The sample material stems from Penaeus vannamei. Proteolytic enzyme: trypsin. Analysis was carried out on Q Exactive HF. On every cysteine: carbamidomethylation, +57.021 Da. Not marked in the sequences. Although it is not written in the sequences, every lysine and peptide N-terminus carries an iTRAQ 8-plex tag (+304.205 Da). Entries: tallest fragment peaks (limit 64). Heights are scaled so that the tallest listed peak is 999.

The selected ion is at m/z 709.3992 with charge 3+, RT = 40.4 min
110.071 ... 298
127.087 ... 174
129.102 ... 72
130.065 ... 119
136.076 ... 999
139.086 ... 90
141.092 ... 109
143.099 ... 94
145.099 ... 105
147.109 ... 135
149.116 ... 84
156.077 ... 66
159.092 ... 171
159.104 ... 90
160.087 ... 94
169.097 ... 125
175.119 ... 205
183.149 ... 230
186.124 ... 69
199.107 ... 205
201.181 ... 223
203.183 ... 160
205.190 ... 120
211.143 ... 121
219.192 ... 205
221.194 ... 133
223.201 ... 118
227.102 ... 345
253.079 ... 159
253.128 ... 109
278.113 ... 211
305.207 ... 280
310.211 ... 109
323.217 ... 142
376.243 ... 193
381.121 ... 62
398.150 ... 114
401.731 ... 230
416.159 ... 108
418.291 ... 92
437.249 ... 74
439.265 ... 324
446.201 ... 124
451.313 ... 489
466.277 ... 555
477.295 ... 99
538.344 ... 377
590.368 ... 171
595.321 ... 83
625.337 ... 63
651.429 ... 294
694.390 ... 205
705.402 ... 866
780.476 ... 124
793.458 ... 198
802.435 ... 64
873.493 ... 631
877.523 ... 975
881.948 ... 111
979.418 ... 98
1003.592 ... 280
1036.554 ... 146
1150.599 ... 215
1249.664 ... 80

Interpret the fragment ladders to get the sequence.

Taking the precursor at m/z 709.3992 with its charge of 3+, we get a neutral mass of 2125.176 Da.

y ladder from the C-terminus, baseline water + proton = 19.018:
y1 451.313: +432.295 = K(+304.21)
y2 538.344: +87.031 = S
y3 651.429: +113.085 = L/I
y4 780.476: +129.047 = E
y5 877.523: +97.047 = P
From the end of the y ladder to the whole peptide (MH+): 1248.66 = an open gap

b ladder (N-terminus first), start = proton (1.007):
b1 376.243: +375.236 = A with the terminal +304.21
b2 477.295: +101.052 = T
b4 705.402: +228.107 = a gap that fits D + L/I, or E + V, or M + P (order open)
b6 873.493: +168.091 = a gap that fits A + P (order open)
b7 1036.554: +163.061 = Y
b8 1150.599: +114.045 = N
b9 1249.664: +99.065 = V

Partial sequence: AT[228.107 Da][168.091 Da]YNVPELSK. Any L could be I.

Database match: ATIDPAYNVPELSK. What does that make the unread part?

ID accounts for the 228.107 gap (calc. 228.111).
PA accounts for the 168.091 gap (calc. 168.090).
The whole peptide comes to 2125.188 Da, against 2125.176 measured.

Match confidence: confident, 99%
Peak labels: 136.076 (immonium Y), 877.523 (y5), 705.402 (b4), 873.493 (b6), 451.313 (y1), 538.344 (y2), 227.102 (int. PE), 439.265 (y5++), 651.429 (y3), 1150.599 (b8), 278.113 (int. YN), 199.107 (int. PE-CO), 376.243 (b1), 1036.554 (b7), 169.097 (int. PA), 780.476 (y4), 446.201 (int. PAYN), 477.295 (b2), 1249.664 (b9)